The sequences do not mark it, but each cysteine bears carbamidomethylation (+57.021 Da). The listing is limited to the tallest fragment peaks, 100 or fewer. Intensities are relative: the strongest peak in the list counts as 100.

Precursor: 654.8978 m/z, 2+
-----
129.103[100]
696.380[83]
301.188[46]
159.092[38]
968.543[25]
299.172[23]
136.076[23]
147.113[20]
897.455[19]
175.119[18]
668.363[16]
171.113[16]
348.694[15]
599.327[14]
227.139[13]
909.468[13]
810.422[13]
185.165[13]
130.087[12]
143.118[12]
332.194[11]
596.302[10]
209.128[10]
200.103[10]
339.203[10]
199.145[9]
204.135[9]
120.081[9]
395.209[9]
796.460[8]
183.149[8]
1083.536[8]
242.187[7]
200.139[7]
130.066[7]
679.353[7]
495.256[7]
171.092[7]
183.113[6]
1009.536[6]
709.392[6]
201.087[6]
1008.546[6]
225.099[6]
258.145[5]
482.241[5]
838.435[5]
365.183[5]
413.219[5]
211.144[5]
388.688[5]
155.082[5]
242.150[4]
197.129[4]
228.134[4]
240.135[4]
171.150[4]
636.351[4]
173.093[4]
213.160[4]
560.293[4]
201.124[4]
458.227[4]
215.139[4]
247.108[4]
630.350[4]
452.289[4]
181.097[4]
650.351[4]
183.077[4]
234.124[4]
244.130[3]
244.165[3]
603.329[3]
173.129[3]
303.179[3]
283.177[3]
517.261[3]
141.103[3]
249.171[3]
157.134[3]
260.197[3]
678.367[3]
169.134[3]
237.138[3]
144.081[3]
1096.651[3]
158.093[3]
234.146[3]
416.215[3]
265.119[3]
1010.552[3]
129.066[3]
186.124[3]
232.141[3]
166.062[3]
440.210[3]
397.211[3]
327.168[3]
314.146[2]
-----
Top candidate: VLKPIQLTDPGK - firm, 99%
PTMs: none
Molecular formula: C60H105N15O17
Calculated mass: 1307.7813 Da
Error: -0.2 ppm
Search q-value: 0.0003
Taxon: Homo sapiens
Observed mass: 1307.781 Da
Residues the ladder does not order: V1-L2, P4-Q6
Fragment matches: 147.113 y1, 204.135 y2, 301.188 y3, 416.215 y4, 517.261 y5, 630.350 y6, 968.543 y9, 213.160 b2, 129.103 y1-H2O, 130.087 y1-NH3, 186.124 y2-H2O, 283.177 y3-H2O, 185.165 a2
Apparently also in the isolation window: VAQVAEITYGQK (2+, m/z 653.85): 171.113 b2, 299.172 b3, 332.194 y3, 495.256 y4, 596.302 y5, 709.392 y6, 838.435 y7, 909.468 y8

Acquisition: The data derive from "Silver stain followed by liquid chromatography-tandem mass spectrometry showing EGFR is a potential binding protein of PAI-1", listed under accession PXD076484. The sample derives from Homo sapiens. Sample details: strain: Panc-1; material: pancreatic ductal adenocarcinoma cells; treatment: pull-down with bait Flag-PAI-1; extract: anti-Flag immunoprecipitate. The proteins underwent trypsin digestion. Instrument: Q Exactive Plus (fragmentation by HCD).